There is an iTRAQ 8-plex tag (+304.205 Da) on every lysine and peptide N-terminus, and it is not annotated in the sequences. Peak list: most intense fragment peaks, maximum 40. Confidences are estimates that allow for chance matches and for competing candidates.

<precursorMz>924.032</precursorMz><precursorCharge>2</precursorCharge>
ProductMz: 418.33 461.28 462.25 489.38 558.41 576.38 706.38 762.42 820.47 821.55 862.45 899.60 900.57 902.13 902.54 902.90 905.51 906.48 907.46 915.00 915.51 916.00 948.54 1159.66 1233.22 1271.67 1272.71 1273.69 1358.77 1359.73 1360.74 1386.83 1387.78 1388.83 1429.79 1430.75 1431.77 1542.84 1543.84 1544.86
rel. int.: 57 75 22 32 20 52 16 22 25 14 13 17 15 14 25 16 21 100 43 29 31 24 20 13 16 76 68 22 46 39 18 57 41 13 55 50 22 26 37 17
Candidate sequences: {"LASPLLSVSVDGTQR": "99%"}
Molecular formula: C73[13C]7H139N22[15N]O26
Calculated monoisotopic mass: 1846.0467 Da
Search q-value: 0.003
Protein: Propionyl-CoA carboxylase alpha chain, mitochondrial (PCCA, P05165)
Measured neutral mass: 1846.049 Da
Cleavage: one end was not made by the enzyme
Peak labels:
- b1, 418.33
- y4, 461.28
- y4 isotope, 462.25
- b2, 489.38
- b3-H2O, 558.41
- b3 or y5, 576.38
- y14-H2O^2+, 706.38
- y7, 762.42
- b6, 899.60
- precursor-H2O^2+, 915.51
- y9, 948.54
- y12, 1271.67
- y12 isotope, 1272.71
- y13, 1358.77
- y13 isotope, 1359.73
- b11, 1386.83
- b11 isotope, 1387.78
- y14, 1429.79
- y14 isotope, 1430.75

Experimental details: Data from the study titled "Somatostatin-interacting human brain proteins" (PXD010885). The origin of the sample is Homo sapiens. Cleavage enzyme: trypsin. These are CID spectra acquired on Orbitrap Fusion ETD. The fragment scans are low resolution (about ±0.5 m/z).